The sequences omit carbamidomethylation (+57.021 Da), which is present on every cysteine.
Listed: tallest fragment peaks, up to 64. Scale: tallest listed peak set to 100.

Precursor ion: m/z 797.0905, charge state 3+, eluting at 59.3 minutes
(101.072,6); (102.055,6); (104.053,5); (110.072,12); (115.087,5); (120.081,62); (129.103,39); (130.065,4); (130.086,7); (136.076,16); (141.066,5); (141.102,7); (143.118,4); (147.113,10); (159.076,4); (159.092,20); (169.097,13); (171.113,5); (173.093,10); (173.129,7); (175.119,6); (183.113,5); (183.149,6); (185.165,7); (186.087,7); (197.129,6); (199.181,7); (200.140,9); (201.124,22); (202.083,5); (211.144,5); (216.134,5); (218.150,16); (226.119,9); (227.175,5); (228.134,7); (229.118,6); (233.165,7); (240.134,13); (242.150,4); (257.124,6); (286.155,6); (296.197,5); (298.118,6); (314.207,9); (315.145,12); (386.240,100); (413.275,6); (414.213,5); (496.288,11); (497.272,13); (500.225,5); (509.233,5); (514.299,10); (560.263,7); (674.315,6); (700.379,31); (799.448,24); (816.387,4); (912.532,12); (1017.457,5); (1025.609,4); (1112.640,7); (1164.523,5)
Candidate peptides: {"SKDSAANAANSFISLLVWQPAAK": 0.99}
Chemical formula: C107H169N29O33 | Theoretical neutral mass: 2388.2438 Da | Explained intensity: 79% | Bond coverage: 15 of 22 | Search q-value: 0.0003 | Precursor neutral mass: 2388.250 Da
Fragment matches:
(101.072,6) imm(Q); (102.055,6) none; (104.053,5) none; (110.072,12) none; (115.087,5) none; (120.081,62) imm(F); (129.103,39) y_1-H2O; (130.065,4) none; (130.086,7) y_1-NH3; (136.076,16) none; (141.066,5) SA-H2O internal; (141.102,7) PA-CO internal; (143.118,4) none; (147.113,10) y_1; (159.076,4) SA internal; (159.092,20) imm(W); (169.097,13) PA internal; (171.113,5) none; (173.093,10) none; (173.129,7) none; (175.119,6) none; (183.113,5) none; (183.149,6) none; (185.165,7) none; (186.087,7) AN internal; (197.129,6) none; (199.181,7) LL-CO internal; (200.140,9) y_2-H2O; (201.124,22) y_2-NH3; (202.083,5) NS internal; (211.144,5) none; (216.134,5) b_2; (218.150,16) y_2; (226.119,9) QP internal; (227.175,5) LL internal; (228.134,7) none; (229.118,6) none; (233.165,7) none; (240.134,13) PAA internal; (242.150,4) none; (257.124,6) AAN internal; (286.155,6) VW internal; (296.197,5) ISL-H2O internal; (298.118,6) none; (314.207,9) ISL internal; (315.145,12) WQ internal; (386.240,100) y_4; (413.275,6) SLLV internal; (414.213,5) VWQ internal; (496.288,11) none; (497.272,13) y_5-NH3; (500.225,5) b_11-H2O++; (509.233,5) b_11++; (514.299,10) y_5; (560.263,7) b_6; (674.315,6) b_7; (700.379,31) y_6; (799.448,24) y_7; (816.387,4) b_9; (912.532,12) y_8; (1017.457,5) b_11; (1025.609,4) y_9; (1112.640,7) y_10; (1164.523,5) b_12

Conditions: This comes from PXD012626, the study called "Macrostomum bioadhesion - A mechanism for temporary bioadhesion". The biological source of the sample is Macrostomum lignano. Conditions of this sample: strain: DV1. The digestion used trypsin. Setup: Q Exactive, HCD.